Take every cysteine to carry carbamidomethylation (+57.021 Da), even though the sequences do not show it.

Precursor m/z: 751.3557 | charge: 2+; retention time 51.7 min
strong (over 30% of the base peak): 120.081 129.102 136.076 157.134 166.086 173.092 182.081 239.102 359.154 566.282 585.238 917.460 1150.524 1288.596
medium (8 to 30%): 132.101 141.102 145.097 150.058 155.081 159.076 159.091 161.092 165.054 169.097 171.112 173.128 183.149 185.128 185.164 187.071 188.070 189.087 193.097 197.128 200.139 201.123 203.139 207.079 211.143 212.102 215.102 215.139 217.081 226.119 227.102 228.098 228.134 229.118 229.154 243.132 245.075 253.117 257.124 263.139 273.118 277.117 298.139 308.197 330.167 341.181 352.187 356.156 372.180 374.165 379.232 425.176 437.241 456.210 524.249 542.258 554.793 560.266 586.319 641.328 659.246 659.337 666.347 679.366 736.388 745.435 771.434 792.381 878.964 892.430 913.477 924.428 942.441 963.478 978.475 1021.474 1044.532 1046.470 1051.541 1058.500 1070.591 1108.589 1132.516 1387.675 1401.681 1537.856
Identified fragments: y1+ +Y (182.08) | y2+ +G (239.10) | y3+ +L (352.19) | y8+ (917.46) | b2+ +AT (173.09) | b4+ +AD (359.15) | b5+ +P (456.21) | b9+ (892.43) | b10+ +E (1021.47) | b11+ +E (1150.52) | b2-H2O+ (155.08) | b3-H2O+ (226.12) | b11-H2O+ (1132.52) | a2+ (145.10) | internal-PPL (308.20) | internal-EPPL (437.24) | internal-PPLEE (566.28) | internal-PPLEEL (679.37) | immonium Y (136.08)
Putative peptide: ATADPEPPLEELGY [confident, 99%]
Calculated monoisotopic mass: 1500.6984 Da | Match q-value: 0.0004 | Taxon: Homo sapiens | Measured neutral mass: 1500.697 Da | Order not fixed by the main ion series: A1-T2, A3-D4, P7-L9

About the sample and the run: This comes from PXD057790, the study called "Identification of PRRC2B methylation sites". Sample from Homo sapiens. Anti-HA immunoprecipitation from HEK 293T cells; S-trap digestion with chymotrypsin, reduction and alkylation, Oasis HLB cleanup; nanoAcquity nanoLC on Q Exactive Plus, DDA Top10; Proteome Discoverer search for arginine methylation. Sample details: strain: HEK 293T; extract: chymotrypsin digest. Digestion enzyme: chymotrypsin. The technique used to fragment the peptides was HCD.